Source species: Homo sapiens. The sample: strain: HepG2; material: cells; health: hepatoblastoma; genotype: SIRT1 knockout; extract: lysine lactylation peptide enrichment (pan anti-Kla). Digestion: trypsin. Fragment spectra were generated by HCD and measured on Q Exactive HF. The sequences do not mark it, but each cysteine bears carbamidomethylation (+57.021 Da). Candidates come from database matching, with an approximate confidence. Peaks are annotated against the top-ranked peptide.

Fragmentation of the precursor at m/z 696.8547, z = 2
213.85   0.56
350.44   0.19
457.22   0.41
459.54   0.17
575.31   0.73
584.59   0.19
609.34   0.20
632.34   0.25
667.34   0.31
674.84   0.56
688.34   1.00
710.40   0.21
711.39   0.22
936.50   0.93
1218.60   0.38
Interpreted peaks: b4 457.22; y9^2+ 575.31; y4 609.34; parent-NH3^2+ 688.34; y5 710.40; y7 936.50; b10 1218.60
Best match: NEGRPETPK(+72.02)HR
Match probability: 0.75
Lower-ranked matches: something unlisted (0.25)
Neutral mass: 1391.695 Da